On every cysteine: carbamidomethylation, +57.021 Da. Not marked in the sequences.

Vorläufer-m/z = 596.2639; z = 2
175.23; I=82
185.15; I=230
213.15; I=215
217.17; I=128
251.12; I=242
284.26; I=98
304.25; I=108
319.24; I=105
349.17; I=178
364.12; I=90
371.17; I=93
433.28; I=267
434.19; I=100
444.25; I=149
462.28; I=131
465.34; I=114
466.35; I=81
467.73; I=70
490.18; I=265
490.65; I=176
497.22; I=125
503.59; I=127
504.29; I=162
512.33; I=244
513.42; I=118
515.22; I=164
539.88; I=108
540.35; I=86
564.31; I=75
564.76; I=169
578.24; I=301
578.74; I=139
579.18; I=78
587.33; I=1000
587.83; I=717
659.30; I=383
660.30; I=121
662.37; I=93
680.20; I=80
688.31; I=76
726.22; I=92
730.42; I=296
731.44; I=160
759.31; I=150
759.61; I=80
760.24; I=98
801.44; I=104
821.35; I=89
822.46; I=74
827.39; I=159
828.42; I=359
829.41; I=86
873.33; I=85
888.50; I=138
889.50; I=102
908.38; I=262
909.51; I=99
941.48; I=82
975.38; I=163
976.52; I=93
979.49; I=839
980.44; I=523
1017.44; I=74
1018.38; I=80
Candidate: TDSSAAFYSSR
Assignment confidence: almost certain, 99%
Chemical formula: C50H74N14O20 | Explained intensity: 34% | Backbone bonds with an ion: 8 of 10 | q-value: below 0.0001 | Protein match: Nucleotide-diphospho-sugar transferase domain-containing protein (AB1Y20_009121, A0AB34K0G7) | Neutral mass: 1190.513 Da | Order not fixed by the main ion series: T1-D2
Fragment assignments: 175.23 = y1 +R, 349.17 = y3 +SS, 512.33 = y4 +Y, 659.30 = y5 +F, 730.42 = y6 +A, 801.44 = y7 +A, 888.50 = y8 +S, 975.38 = y9 +S, 217.17 = b2 +TD, 304.25 = b3 +S, 462.28 = b5 +SA, 680.20 = b7 +AF, 1017.44 = b10 +YSS, 444.25 = b5-H2O, 515.22 = b6-H2O, 662.37 = b7-H2O, 587.33 = p-H2O²⁺, 660.30 = y5 13C, 731.44 = y6 13C, 889.50 = y8 13C, 976.52 = y9 13C

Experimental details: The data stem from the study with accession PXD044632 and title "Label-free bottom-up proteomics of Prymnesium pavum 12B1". Organism: Prymnesium parvum. Experimental condition: strain: 12B1; material: lyophilized cell pellet; extract: tryptic peptides (urea/SDS lysate). Digested with trypsin. How were the spectra acquired? On Orbitrap Fusion, using CID. Low-resolution MS/MS; allow 0.5 m/z on fragment masses.